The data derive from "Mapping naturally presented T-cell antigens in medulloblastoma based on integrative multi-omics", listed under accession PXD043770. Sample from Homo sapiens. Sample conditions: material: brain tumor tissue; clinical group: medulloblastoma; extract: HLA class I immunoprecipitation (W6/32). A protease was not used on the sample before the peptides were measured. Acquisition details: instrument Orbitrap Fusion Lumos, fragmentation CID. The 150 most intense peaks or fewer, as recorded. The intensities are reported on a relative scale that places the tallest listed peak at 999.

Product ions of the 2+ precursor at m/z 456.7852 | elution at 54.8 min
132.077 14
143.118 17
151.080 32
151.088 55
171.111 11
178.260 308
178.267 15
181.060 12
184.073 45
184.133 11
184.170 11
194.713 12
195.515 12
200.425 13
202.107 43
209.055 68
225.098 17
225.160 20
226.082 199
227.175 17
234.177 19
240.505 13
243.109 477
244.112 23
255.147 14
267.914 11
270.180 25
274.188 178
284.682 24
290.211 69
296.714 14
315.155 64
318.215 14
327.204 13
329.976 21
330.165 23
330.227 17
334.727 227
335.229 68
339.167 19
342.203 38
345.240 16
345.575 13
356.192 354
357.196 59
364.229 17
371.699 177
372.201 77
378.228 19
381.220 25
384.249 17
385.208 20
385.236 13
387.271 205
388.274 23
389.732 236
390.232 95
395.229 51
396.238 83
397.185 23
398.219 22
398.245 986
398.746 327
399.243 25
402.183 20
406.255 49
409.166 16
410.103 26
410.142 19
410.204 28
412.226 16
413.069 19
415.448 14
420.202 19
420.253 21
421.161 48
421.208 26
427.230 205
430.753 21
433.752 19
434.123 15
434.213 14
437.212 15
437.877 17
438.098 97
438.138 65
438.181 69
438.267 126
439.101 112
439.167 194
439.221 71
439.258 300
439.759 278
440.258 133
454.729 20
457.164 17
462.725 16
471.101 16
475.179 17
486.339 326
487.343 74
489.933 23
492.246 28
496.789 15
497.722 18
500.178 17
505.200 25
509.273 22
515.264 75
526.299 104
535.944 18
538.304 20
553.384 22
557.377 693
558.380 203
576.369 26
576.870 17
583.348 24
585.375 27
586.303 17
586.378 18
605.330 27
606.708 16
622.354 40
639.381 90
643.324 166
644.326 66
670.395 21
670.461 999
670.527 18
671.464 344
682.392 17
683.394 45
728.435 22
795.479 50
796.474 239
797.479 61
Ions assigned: 274.188 y2, 387.271 y3, 486.339 y4, 557.377 y5, 670.461 y6, 243.109 b2, 356.192 b3, 427.230 b4, 526.299 b5, 639.381 b6, 795.479 b7, 398.245 b7++, 225.098 b2-H2O, 226.082 b2-NH3, 339.167 b3-NH3, 410.204 b4-NH3, 509.273 b5-NH3, 622.354 b6-NH3, 389.732 b7-NH3++, 143.118 internal AV-CO, 171.111 internal AV, 244.112 b2 isotope, 357.196 b3 isotope, 388.274 y3 isotope, 390.232 b7-NH3++ isotope, 398.746 b7++ isotope, 399.243 b7++ 2nd isotope, 487.343 y4 isotope, 558.380 y5 isotope, 671.464 y6 isotope
Proposed sequence: NQLAVLRV - 0.99
Matched intensity: 57%
Bonds covered: 6 of 7
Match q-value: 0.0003
Source protein: Charged multivesicular body protein 3 (CHMP3, Q9Y3E7)
Protein positions: 93-100